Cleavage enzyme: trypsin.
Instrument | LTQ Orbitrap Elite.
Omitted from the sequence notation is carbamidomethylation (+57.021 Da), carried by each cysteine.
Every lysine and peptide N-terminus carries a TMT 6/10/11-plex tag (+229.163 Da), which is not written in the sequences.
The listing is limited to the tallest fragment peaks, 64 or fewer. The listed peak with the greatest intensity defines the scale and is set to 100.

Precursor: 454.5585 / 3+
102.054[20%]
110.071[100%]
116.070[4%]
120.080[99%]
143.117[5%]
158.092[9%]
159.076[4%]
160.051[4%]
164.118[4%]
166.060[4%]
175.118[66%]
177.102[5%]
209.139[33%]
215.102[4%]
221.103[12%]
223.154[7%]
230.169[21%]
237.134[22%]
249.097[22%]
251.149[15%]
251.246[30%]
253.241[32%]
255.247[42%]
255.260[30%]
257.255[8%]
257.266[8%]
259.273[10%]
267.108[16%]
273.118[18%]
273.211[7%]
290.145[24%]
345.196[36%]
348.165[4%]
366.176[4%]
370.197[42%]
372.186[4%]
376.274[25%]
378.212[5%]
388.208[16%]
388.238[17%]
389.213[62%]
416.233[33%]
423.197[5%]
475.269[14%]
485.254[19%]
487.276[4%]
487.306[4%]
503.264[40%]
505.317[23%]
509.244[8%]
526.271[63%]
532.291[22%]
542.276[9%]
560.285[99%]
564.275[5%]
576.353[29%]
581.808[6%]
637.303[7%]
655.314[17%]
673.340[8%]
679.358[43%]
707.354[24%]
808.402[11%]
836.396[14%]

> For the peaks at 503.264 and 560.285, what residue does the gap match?
The gap amounts to 57.021; the matching residue is glycine (G) at residue mass 57.021.

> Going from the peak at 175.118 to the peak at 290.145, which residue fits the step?
Between the peaks lies a gap of 115.027, matching aspartate (D), for which the residue mass is 115.027.

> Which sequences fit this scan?
DASGFEHVDR (firm, 99%)

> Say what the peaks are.
102.054 [E immonium], 110.071 [H immonium], 120.080 [F immonium], 158.092 [y1-NH3], 159.076 [int AS], 175.118 [y1], 209.139 [int HV-CO], 215.102 [int VD], 230.169 [whole tag], 237.134 [int HV], 249.097 [int EH-H2O], 267.108 [int EH], 273.118 [y2-NH3], 290.145 [y2], 345.196 [b1], 348.165 [int EHV-H2O], 366.176 [int EHV], 372.186 [y3-NH3], 388.238 [a2], 389.213 [y3], 416.233 [b2], 475.269 [a3], 485.254 [b3-H2O], 503.264 [b3], 509.244 [y9(2+)], 526.271 [y4], 532.291 [a4], 542.276 [b4-H2O], 560.285 [b4], 637.303 [y5-H2O], 655.314 [y5], 679.358 [a5], 707.354 [b5], 808.402 [a6], 836.396 [b6]

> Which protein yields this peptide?
Profilin (MGAL_10B051314, A0A8B6E3S0), residues 90 to 99; the same sequence is also encoded elsewhere (other genes: 1).

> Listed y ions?
y1, y2, y3, y4, y5 and y9.